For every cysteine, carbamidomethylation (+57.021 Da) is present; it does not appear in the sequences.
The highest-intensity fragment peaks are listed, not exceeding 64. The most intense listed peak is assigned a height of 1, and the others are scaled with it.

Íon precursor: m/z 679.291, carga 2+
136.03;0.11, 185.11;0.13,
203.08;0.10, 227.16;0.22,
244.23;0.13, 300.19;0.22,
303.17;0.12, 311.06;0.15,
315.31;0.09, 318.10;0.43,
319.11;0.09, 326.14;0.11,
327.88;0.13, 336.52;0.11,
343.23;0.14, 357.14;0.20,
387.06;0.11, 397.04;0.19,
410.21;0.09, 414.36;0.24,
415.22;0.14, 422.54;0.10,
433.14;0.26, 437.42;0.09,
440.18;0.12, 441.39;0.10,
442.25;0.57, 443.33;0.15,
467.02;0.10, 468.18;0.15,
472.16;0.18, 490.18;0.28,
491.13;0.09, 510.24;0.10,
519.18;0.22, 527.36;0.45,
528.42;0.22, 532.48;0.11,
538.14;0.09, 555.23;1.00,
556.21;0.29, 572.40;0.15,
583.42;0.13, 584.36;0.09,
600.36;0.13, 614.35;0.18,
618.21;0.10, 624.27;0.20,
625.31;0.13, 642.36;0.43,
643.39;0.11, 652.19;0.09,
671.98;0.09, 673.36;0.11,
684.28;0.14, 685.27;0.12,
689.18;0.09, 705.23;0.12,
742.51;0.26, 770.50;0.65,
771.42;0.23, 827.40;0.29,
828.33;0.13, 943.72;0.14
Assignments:
- 555.23: b5
- 770.50: b7
- 442.25: b4
- 527.36: a5
- 318.10: y3-H3PO4
- 642.36: b6
- 556.21: b5 iso1
- 827.40: b8
- 490.18: y5-H3PO4
- 433.14: y4-H3PO4
- 414.36: a4 or b8²⁺
- 771.42: b7 iso1
- 227.16: b2-NH3
- 624.27: b6-H2O
- 443.33: b4 iso1
- 343.23: b3
- 244.23: b2
- 828.33: b8 iso1
- 705.23: y7-H3PO4
- 643.39: b6 iso1
- 326.14: b3-NH3
- 618.21: y6-H3PO4
- 315.31: a3
- 491.13: y5-H3PO4 iso1
Top candidate: SRVVLSQGDS(+79.97)DD [0.99]
Molecular formula: C50H85N16O26P | Bond coverage: 7 of 11 | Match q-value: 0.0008 | Species: Saccharomyces cerevisiae

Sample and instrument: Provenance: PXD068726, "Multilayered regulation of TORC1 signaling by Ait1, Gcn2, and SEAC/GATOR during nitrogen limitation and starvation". The sample under study is from Saccharomyces cerevisiae. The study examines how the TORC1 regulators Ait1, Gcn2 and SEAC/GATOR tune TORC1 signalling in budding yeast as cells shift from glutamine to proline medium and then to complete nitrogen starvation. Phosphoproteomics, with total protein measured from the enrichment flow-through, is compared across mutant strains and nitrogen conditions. Proteolytic enzyme: trypsin. The instrument in this experiment was Orbitrap Fusion Lumos. Low-resolution MS/MS; allow 0.5 m/z on fragment masses.